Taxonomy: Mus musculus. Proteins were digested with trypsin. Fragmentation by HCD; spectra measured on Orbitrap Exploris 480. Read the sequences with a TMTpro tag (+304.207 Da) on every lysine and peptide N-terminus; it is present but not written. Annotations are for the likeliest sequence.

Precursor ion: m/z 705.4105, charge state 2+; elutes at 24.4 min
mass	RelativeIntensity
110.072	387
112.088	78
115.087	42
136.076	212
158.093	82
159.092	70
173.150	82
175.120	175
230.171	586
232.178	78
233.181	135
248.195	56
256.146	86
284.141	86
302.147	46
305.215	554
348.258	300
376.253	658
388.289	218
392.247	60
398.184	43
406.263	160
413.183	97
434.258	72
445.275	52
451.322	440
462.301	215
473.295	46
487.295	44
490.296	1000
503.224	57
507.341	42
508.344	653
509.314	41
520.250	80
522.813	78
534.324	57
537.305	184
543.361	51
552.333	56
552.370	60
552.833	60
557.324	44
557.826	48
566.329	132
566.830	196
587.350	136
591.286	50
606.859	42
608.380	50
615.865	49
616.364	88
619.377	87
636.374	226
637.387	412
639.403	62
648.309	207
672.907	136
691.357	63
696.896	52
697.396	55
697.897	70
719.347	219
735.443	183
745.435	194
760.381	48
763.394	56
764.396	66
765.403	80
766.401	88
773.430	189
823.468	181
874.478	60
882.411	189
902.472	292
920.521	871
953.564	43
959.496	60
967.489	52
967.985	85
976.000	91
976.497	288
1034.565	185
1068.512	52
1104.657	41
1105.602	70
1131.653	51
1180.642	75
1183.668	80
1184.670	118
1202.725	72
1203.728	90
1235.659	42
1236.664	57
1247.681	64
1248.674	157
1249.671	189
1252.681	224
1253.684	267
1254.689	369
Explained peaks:
ion	m/z
imm(W)	159.092
whole tag	305.215
a1	348.258
b1	376.253
internal-NPW	398.184
internal-PWE	413.183
y1	451.322
a2	462.301
b2	490.296
y2	508.344
b3	587.350
y3-H2O	619.377
y3	637.387
p-NH3^2+	696.896
p-NH3^2+ iso1	697.396
p-NH3^2+ iso2	697.897
a4	745.435
b4	773.430
y4	823.468
a5	874.478
b5	902.472
y5	920.521
b6	959.496
y6	1034.565
Candidate sequences: {"ANPWEGK": "99%"}
Formula: C52[13C]14H102N12[15N]4O17; Calculated mass: 1408.7960 Da; Error: +7.4 ppm; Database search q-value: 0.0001; Source protein: Aflatoxin B1 aldehyde reductase member 2 (Akr7a2, Q8CG76); Position in protein: 114-120; Organism: Mus musculus; Order not fixed by the main ion series: none